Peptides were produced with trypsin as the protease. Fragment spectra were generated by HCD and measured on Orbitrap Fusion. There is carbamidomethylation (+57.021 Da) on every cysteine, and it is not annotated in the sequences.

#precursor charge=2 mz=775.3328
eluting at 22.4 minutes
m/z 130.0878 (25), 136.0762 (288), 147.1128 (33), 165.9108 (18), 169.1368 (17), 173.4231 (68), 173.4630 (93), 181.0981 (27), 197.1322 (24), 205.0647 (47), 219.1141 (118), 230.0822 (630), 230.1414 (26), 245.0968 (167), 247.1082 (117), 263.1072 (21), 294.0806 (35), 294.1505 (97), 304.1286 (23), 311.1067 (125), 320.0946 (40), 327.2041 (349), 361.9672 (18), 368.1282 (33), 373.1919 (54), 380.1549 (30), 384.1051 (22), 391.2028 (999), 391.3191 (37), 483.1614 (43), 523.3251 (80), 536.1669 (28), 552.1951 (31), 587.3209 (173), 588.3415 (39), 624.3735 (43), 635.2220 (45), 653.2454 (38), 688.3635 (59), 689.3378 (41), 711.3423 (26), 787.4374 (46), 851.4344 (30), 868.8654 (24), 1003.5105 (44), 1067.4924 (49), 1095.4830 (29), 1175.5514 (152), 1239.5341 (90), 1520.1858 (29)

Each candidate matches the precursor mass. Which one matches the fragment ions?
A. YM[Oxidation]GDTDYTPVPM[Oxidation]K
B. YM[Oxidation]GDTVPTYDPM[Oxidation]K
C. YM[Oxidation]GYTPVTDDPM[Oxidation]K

Option A, YM[Oxidation]GDTDYTPVPM[Oxidation]K. Matched b and y ions by option: 11 for A, 8 for B and 6 for C.

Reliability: 0.99
Annotation: 130.0878 -> y1-NH3; 136.0762 -> Y immonium; 147.1128 -> y1; 205.0647 -> int. M[Oxidation]G; 245.0968 -> int. PM[Oxidation]; 247.1082 -> b2-CH4SO; 294.1505 -> y2; 304.1286 -> b3-CH4SO; 311.1067 -> b2; 327.2041 -> y3-CH4SO; 368.1282 -> b3; 373.1919 -> y3-H2O; 391.2028 -> y3; 483.1614 -> b4; 523.3251 -> y5-CH4SO; 587.3209 -> y5; 624.3735 -> y6-CH4SO; 688.3635 -> y6; 787.4374 -> y7-CH4SO; 851.4344 -> y7; 1003.5105 -> y9-CH4SO; 1067.4924 -> y9; 1239.5341 -> y11